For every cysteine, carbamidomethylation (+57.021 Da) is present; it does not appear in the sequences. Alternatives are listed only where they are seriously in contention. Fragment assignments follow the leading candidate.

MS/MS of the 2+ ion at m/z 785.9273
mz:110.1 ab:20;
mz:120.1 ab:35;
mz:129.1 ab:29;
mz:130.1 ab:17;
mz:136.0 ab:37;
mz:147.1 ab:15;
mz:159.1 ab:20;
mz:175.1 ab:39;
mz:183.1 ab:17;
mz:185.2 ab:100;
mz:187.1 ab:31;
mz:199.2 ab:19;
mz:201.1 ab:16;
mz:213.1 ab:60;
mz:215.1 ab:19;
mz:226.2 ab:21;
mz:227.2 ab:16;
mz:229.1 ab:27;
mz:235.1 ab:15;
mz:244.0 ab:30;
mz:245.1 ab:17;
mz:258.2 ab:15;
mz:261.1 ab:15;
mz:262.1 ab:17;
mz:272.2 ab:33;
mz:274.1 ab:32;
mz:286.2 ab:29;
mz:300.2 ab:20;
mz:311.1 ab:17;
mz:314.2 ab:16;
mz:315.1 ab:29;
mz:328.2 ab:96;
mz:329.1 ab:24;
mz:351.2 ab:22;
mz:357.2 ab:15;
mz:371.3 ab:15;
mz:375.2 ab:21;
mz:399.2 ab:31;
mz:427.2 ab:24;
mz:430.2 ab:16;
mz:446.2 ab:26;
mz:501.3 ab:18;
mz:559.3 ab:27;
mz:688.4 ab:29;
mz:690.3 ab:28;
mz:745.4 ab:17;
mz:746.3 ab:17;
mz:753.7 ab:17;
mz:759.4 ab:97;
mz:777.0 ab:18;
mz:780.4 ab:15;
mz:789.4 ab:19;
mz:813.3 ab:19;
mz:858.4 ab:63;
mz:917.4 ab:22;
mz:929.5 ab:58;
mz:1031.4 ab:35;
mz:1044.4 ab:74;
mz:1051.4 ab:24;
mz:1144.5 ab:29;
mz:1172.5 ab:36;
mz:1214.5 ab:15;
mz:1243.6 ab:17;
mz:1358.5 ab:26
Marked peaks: 175.1 y(1), 262.1 y(2), 375.2 y(3), 446.2 y(4), 559.3 y(5), 688.4 y(6), 759.4 y(7), 858.4 y(8), 929.5 y(9), 1044.4 y(10), 1172.5 y(11), 1243.6 y(12), 1358.5 y(13), 213.1 b(2), 328.2 b(3), 399.2 b(4), 244.0 y(2)-H2O, 357.2 y(3)-H2O, 185.2 a(2), 300.2 a(3), 371.3 a(4) or y(7)-H2O++, 777.0 precursor-H2O++
Best candidate: LVDAQDAVAELAISR
Confidence in the match: tentative
Other candidates: LVDAQDAVAELALSR (tentative)
Mass alone cannot separate the I and L versions.
Precursor neutral mass: 1569.840 Da

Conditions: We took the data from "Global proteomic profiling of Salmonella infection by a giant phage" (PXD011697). In terms of species, the sample is from Salmonella phage SPN3US. Recorded for this sample: material: cells; medium: M9CA medium with glucose. The digest was prepared with trypsin. Spectrometer: Orbitrap Fusion Lumos. Fragment masses are of low resolution, good to about 0.5 m/z.